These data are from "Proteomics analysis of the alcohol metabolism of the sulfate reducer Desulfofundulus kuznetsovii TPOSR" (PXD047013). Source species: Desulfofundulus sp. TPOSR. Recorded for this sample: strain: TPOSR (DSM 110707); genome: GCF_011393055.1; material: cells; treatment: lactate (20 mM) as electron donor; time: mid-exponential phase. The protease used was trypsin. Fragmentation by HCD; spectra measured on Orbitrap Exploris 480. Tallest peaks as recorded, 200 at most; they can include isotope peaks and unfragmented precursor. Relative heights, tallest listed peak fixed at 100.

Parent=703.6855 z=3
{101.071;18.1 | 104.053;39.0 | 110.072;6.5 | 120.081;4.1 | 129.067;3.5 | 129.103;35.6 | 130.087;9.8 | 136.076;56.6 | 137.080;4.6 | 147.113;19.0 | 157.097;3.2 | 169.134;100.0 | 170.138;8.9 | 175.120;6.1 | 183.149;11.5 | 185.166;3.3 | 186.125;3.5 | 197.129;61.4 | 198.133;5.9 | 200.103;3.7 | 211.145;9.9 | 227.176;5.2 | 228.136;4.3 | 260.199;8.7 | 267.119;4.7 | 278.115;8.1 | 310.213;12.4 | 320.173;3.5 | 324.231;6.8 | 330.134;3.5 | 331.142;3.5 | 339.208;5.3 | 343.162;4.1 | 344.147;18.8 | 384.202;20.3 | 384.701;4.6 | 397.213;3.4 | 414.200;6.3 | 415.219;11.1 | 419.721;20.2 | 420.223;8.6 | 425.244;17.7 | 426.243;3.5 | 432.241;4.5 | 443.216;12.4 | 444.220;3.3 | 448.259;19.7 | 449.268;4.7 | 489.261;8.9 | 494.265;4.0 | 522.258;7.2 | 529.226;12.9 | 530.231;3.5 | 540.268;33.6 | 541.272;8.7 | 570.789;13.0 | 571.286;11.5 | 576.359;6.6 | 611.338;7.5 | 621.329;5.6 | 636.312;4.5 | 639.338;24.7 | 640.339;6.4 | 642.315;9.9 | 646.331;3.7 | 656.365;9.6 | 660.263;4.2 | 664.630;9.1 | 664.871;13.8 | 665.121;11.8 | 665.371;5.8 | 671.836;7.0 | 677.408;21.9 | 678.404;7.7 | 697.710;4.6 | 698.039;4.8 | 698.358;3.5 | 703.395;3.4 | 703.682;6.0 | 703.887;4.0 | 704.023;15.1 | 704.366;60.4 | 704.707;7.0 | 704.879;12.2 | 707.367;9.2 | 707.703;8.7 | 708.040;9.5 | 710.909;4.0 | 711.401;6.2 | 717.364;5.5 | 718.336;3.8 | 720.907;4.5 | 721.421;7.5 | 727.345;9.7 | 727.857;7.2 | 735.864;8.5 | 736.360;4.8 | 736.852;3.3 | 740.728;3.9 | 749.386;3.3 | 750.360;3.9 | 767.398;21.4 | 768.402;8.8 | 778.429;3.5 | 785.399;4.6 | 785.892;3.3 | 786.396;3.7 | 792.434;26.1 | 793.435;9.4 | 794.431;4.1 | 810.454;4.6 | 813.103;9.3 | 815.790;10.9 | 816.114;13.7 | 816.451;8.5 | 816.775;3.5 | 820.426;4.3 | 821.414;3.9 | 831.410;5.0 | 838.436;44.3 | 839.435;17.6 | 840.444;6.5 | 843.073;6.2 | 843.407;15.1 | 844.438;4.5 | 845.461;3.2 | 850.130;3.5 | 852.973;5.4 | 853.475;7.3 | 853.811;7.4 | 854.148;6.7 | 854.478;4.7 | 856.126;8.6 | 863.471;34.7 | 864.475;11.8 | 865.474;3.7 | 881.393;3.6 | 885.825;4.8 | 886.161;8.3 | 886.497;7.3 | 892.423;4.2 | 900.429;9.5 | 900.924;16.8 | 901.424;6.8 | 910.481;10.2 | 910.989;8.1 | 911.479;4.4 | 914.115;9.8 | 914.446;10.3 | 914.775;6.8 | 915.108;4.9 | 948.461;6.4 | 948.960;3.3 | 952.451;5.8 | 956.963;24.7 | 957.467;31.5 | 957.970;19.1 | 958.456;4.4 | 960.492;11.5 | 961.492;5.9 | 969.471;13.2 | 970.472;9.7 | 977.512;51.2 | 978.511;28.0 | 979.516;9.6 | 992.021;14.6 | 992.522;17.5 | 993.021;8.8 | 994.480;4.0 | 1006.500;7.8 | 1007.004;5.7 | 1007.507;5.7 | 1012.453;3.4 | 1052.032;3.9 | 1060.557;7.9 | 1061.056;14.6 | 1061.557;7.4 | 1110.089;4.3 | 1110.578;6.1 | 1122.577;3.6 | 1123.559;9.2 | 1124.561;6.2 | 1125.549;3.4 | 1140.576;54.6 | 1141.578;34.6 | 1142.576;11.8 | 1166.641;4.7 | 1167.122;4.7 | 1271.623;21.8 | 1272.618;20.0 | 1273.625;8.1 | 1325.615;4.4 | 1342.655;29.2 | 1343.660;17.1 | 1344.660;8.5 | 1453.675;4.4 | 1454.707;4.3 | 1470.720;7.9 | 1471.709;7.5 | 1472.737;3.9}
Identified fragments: no ion series assigned
ID: not identified
Precursor neutral mass: 2108.035 Da